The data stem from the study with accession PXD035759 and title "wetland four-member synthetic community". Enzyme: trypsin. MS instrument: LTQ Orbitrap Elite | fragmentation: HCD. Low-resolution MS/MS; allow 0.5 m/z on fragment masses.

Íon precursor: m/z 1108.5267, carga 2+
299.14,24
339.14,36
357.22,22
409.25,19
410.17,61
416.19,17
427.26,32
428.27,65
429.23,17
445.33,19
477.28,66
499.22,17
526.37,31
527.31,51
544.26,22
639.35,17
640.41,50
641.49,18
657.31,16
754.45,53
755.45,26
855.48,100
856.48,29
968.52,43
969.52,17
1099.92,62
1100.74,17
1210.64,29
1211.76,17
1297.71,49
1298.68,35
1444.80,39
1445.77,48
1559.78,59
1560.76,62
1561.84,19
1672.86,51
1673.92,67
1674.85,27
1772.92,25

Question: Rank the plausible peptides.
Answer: QGSTAVLDFSNQITNYGGSEK (high, 99%)

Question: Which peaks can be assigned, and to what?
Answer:
y(5) 477.28
y(6) 640.41
y(7) 754.45
y(8) 855.48
y(9) 968.52
y(11) 1210.64
y(12) 1297.71
y(13) 1444.80
y(14) 1559.78
y(15) 1672.86
b(5) 445.33
b(6) 544.26
b(7) 657.31
b(4)-17 357.22
b(5)-18 427.26
b(5)-17 428.27
b(6)-18 526.37
b(6)-17 527.31
b(7)-18 639.35
b(14)-17 1445.77
p-18^2 1099.92
b(5)-17 13C 429.23
y(6) 13C 641.49
y(8) 13C 856.48
y(9) 13C 969.52
y(11) 13C 1211.76
y(12) 13C 1298.68
y(14) 13C 1560.76